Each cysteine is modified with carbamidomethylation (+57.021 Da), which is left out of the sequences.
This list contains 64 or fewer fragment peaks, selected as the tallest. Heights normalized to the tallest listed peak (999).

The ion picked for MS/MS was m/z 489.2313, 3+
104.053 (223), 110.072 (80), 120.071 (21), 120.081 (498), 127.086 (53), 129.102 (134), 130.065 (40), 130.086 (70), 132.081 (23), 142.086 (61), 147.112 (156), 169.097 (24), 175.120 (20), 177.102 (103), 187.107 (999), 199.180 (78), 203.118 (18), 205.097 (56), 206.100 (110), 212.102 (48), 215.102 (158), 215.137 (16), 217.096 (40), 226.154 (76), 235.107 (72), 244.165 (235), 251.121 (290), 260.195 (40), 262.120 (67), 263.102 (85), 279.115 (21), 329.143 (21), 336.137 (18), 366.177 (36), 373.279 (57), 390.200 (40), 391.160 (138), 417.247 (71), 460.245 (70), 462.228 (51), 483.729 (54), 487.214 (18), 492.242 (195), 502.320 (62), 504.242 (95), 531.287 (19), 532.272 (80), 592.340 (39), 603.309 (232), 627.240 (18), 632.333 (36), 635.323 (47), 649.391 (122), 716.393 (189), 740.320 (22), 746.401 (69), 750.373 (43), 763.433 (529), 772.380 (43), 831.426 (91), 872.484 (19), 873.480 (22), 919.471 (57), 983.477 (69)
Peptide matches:
- MFGFPNHMM[Oxidation]LPK (55%)
- MFGFPNHM[Oxidation]MLPK (45%)
Localization is not certain.
Precursor neutral mass: 1464.672 Da
Peak assignments (best match): imm M 104.053 | imm H 110.072 | imm F 120.081 | y1-H2O 129.102 | y1-NH3 130.086 | y1 147.112 | y2-H2O 226.154 | y2 244.165 | a2 251.121 | b2 279.115 | b3 336.137 | y8-CH4SO²⁺ 460.245 | y8-NH3²⁺ 483.729 | y8²⁺ 492.242 | int(PNHMM[Oxidation]) 627.240 | y5 635.323 | int(PNHMM[Oxidation]L) 740.320 | y6 772.380 | y8 983.477

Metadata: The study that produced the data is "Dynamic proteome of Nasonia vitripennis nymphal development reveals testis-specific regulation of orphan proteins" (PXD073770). Source organism: Nasonia vitripennis. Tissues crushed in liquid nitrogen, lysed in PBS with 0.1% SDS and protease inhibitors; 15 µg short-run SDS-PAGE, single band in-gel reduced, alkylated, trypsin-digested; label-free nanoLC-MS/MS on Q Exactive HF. The sample was digested using trypsin. What were the spectra measured on? Q Exactive HF.